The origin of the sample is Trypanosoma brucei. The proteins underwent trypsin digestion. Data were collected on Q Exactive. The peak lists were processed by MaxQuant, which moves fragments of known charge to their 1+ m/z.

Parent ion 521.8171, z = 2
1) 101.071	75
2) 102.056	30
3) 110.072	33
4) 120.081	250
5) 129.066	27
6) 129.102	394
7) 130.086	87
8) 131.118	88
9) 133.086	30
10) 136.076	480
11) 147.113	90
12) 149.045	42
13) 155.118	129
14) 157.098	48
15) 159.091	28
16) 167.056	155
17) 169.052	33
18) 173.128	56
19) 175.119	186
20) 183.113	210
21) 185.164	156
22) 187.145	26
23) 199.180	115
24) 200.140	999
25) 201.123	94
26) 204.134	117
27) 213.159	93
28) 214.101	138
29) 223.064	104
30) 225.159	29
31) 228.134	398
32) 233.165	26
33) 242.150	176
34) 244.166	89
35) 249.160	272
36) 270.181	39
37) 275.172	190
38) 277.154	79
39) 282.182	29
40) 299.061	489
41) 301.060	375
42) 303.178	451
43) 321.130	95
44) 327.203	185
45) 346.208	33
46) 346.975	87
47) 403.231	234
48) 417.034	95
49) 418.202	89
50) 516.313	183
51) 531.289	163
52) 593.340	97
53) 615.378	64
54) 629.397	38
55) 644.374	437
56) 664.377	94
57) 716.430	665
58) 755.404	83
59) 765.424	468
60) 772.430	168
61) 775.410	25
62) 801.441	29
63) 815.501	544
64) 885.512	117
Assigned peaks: 147.113 = y1 | 204.134 = y2 | 275.172 = y3 | 346.208 = y4 | 403.231 = y5 | 516.313 = y6 | 629.397 = y7 | 716.430 = y8 | 815.501 = y9 | 228.134 = b2 | 327.203 = b3 | 129.102 = y1-H2O | 130.086 = y1-NH3 | 200.140 = a2 | 242.150 = internal-LGA
Proposed peptide: NLVSLLGAAGK - confident, 99%
Formula: C46H83N13O14
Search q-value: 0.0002
Source protein: V-type proton ATPase subunit C (Tb10.61.2840, Q388J5)
Residues the ladder does not order: N1-L2